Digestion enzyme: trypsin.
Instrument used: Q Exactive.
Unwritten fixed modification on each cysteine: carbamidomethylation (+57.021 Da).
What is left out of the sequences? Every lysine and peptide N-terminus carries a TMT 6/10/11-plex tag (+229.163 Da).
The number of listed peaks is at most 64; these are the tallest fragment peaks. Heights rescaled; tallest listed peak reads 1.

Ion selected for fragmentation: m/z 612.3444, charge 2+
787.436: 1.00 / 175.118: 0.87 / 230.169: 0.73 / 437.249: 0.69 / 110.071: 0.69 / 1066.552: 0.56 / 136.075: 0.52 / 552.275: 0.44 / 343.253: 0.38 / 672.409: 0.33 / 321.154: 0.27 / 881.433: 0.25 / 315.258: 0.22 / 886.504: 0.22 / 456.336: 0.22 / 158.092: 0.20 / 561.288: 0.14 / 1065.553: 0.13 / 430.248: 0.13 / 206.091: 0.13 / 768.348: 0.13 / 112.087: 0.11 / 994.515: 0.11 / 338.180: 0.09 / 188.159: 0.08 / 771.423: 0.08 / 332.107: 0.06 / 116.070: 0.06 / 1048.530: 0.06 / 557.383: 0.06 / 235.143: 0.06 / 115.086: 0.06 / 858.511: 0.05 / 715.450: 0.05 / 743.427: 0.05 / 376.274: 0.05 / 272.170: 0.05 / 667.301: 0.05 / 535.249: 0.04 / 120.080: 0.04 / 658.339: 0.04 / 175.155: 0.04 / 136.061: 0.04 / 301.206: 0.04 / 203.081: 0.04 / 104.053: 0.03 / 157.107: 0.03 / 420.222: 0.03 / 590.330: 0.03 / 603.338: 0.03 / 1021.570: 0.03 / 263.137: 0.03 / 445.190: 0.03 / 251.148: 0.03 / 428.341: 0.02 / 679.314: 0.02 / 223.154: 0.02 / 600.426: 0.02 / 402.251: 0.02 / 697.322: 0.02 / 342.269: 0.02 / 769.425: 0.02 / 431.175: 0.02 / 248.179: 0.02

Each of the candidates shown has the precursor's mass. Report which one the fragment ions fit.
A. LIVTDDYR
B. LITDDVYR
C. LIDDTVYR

It is B, LITDDVYR. Matched fragment ions of the b and y series: 7 for A, 13 for B and 9 for C.

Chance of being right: 99%
Fragment annotation:
- 112.087: immonium R-NH3
- 136.075: immonium Y
- 157.107: y1-H2O
- 158.092: y1-NH3
- 175.118: y1
- 230.169: intact tag
- 235.143: internal VY-CO
- 263.137: internal VY
- 315.258: a1
- 321.154: y2-NH3
- 332.107: internal TDD
- 338.180: y2
- 343.253: b1
- 420.222: y3-NH3
- 428.341: a2
- 431.175: internal TDDV
- 437.249: y3
- 445.190: internal ITDD
- 456.336: b2
- 535.249: y4-NH3
- 552.275: y4
- 557.383: b3
- 603.338: parent-H2O++
- 667.301: y5
- 672.409: b4
- 768.348: y6
- 769.425: b5-H2O
- 787.436: b5
- 858.511: a6
- 881.433: y7
- 886.504: b6